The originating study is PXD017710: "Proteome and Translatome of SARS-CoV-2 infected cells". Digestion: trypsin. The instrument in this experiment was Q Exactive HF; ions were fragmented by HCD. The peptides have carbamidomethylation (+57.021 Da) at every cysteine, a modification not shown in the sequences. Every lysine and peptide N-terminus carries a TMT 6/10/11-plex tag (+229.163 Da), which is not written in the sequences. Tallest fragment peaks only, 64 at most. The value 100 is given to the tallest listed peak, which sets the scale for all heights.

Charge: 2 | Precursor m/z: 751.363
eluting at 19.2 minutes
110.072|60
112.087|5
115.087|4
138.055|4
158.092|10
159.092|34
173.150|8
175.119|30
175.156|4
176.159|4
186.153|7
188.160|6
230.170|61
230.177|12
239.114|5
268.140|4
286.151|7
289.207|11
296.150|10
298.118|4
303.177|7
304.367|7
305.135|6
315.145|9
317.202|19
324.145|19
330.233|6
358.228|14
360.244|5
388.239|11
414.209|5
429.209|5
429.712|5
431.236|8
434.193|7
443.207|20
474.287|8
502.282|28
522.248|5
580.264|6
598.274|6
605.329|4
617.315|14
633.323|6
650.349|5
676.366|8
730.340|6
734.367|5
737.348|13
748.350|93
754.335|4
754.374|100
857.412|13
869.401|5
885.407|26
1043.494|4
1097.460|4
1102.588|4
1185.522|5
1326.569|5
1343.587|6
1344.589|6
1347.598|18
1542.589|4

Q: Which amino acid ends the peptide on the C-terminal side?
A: Arginine [R].

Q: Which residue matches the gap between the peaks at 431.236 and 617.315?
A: Gap 186.079: tryptophan (W), residue mass 186.079.

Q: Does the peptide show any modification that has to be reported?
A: No, nothing to report.

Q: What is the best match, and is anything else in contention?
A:
1. SANMDHWQQR (0.99)

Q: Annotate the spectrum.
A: 754.37 [y5] | 748.35 [b5] | 230.17 [intact tag] | 110.07 [Imm-H] | 159.09 [Imm-W] | 175.12 [y1] | 502.28 [b3] | 885.41 [b6] | 443.21 [b6 2+] | 324.15 [int HW] | 317.20 [b1] | 617.32 [y4] | 857.41 [a6] | 737.35 [y5-NH3] | 289.21 [a1] | 388.24 [b2] | 296.15 [int HW-CO] | 158.09 [y1-NH3] | 315.15 [int WQ] | 431.24 [y3] | 474.29 [a3] | 286.15 [y2-NH3] | 303.18 [y2] | 730.34 [b5-H2O] | 633.32 [b4] | 580.26 [int HWQQ] | 360.24 [a2] | 1185.52 [y9] | 414.21 [y3-NH3] | 869.40 [y6] | 112.09 [Imm-R-NH3] | 605.33 [a4] | 1097.46 [y8-NH3]

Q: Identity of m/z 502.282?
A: That peak, m/z 502.282, is b3: the first 3 residues (SAN), charge 1+.

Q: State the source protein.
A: Methionine adenosyltransferase 2 subunit beta (MAT2B, Q9NZL9), residues 210 to 219.